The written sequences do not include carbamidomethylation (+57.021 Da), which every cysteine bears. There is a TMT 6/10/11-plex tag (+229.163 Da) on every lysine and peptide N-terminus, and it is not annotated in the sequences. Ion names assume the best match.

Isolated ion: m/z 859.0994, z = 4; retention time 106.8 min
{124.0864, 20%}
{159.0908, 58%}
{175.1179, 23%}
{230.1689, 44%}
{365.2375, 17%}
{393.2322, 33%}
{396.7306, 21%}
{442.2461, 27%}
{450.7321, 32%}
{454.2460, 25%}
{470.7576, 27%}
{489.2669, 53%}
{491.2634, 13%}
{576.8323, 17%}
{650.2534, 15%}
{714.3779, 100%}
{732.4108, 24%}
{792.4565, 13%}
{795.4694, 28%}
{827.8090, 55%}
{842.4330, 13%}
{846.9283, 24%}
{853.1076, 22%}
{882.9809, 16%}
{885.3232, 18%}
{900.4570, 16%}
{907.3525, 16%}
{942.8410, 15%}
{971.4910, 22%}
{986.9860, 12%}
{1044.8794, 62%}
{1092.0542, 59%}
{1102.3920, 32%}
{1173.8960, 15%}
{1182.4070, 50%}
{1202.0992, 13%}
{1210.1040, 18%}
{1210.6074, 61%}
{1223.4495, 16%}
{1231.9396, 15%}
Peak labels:
- 175.1179: y1 +R
- 650.2534: y5
- 907.3525: y7 +EQ
- 1223.4495: y10 +NSD
- 827.8090: y13(2+) +CRD
- 885.3232: y14(2+) +D
- 942.8410: y15(2+) +D
- 1044.8794: y17(2+) +GF
- 1102.3920: y18(2+) +N(deam)
- 1182.4070: y19(2+) +C
- 1231.9396: y20(2+) +V
- 489.2669: b2 +CV
- 714.3779: b4 +PQ
- 900.4570: b5 +W
- 971.4910: b6 +A
- 1173.8960: y19-NH3(2+)
- 159.0908: imm W
- 230.1689: cleaved tag
Candidate: CVPQWAVCN(deam)GFDDCRDNSDEQGCEER
Confidence in the match: 0.99
PTMs: deamidation on N9
Precursor error: -0.5 ppm
Matched intensity: 54%
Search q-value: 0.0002
From protein: EGF-like domain-containing protein (LRP2, A0ABI8A380)
Protein's organism: Felis catus
Neutral mass: 3432.368 Da

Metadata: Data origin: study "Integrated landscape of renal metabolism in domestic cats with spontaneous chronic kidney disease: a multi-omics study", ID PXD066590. Sample: Felis catus. Recorded for this sample: material: kidney cortex. Digestion: trypsin. Source instrument: Orbitrap Fusion Lumos.